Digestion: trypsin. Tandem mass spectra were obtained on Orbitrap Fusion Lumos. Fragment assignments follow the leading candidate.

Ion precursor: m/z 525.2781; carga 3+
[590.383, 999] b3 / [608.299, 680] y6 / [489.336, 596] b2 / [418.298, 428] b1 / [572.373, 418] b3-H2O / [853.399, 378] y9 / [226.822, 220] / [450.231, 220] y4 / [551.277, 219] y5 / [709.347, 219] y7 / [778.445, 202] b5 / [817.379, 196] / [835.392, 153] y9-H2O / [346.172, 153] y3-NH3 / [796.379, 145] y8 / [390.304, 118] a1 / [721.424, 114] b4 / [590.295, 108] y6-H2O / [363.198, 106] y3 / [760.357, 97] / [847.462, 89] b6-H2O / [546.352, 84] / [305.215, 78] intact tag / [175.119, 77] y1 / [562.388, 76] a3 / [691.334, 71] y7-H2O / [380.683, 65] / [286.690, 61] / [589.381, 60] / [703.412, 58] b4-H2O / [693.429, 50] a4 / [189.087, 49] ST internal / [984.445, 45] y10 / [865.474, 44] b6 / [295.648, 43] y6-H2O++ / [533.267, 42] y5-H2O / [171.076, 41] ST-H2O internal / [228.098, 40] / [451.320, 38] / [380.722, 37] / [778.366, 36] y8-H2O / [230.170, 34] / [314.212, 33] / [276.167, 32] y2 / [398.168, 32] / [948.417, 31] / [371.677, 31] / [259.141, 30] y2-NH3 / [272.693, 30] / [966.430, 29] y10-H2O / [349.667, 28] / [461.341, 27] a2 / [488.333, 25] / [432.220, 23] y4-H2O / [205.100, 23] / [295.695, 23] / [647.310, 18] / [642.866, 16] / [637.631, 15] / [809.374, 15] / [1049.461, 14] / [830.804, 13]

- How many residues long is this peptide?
  The peptide has 13 residues.

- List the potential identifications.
  [TMTpro]-IATMGSTGTSSTR [0.99]